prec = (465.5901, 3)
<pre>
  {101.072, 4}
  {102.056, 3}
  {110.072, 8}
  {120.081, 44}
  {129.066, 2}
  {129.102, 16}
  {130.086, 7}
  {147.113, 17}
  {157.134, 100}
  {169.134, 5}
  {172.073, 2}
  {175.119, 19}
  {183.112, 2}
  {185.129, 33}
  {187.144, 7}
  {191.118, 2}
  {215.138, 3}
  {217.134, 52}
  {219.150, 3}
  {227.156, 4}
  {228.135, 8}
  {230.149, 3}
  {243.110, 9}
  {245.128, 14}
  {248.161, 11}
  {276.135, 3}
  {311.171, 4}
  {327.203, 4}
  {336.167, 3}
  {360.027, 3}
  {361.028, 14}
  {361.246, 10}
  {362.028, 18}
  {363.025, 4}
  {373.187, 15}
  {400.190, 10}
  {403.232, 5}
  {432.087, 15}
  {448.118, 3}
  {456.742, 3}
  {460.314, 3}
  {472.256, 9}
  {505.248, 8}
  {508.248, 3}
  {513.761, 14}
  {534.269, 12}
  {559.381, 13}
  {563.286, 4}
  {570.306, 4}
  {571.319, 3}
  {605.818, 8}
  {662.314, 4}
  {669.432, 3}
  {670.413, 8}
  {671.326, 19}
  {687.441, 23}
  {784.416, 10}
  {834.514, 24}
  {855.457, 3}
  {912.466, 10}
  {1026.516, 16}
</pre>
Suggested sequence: AIALNGALHMLDR
Estimated probability: 0.99
Modified residues: none | Chemical formula: C60H103N19O17S | Calculated mass: 1393.7500 Da | Mass error: -1.1 ppm | Matched intensity: 41% | Bonds covered: 10 of 12 | Protein's organism: Paracoccus denitrificans | Stretches of unproven order: A1-I2, L11-D12
Interpreted peaks:
157.134: a2
185.129: b2
175.119: y1
671.326: y5
1026.516: y9
513.761: y9++
534.269: y4
784.416: y6
912.466: y8
243.110: NGA internal
505.248: y9-NH3++
605.818: y11++
110.072: Imm-H
403.232: y3
570.306: y10++
456.742: y8++
336.167: y5++
855.457: y7

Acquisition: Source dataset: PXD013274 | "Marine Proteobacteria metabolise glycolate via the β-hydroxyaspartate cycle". Sample organism: Paracoccus denitrificans PD1222. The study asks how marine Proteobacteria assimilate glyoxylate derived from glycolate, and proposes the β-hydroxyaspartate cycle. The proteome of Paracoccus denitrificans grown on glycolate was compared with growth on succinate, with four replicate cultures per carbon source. Recorded for this sample: strain: PD1222; material: cells; time: mid-exponential phase; extract: SDS lysate, tryptic peptides (SP3). The proteins had been digested by trypsin. Source instrument: Q Exactive.